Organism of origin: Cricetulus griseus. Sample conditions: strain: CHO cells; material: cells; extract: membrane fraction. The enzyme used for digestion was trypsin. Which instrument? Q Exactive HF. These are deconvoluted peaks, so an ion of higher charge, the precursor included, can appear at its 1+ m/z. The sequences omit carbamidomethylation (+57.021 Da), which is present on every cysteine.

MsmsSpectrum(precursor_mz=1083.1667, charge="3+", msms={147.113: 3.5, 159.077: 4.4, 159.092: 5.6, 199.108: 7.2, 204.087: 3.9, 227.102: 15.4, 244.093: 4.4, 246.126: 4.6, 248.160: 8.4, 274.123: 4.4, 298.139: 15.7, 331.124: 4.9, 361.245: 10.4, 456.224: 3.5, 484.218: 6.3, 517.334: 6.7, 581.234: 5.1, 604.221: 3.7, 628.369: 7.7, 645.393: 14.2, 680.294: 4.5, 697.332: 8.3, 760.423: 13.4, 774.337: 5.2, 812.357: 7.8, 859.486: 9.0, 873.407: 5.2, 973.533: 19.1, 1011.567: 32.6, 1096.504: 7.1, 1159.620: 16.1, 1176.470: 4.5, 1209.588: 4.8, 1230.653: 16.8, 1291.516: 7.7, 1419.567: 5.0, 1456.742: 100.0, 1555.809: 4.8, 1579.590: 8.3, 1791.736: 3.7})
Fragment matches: 147.113 (y1) | 248.160 (y2) | 361.245 (y3) | 517.334 (y5) | 645.393 (y6) | 760.423 (y7) | 859.486 (y8) | 973.533 (y9) | 1159.620 (y10) | 1230.653 (y11) | 1456.742 (y13) | 1555.809 (y14) | 159.077 (b2) | 331.124 (b4) | 604.221 (b7) | 1176.470 (b11) | 1291.516 (b12) | 1419.567 (b13) | 1579.590 (b14) | 1791.736 (b16) | 628.369 (y6-NH3) | 199.108 (internal PE-CO) | 227.102 (internal PE) | 244.093 (internal DQ) | 246.126 (internal CL-CO) | 274.123 (internal CL) | 298.139 (internal PEA) | 484.218 (internal PEAW) | 697.332 (internal PEAWNV) | 159.092 (imm(W))
Match: SAGDGTDWEKEDQCLVPEAWNVDQGVITK (0.99)
PTMs: only the fixed ones
Monoisotopic mass: 3246.4775 Da
Mass error: +0.2 ppm
Cleavages seen: 19 of 28
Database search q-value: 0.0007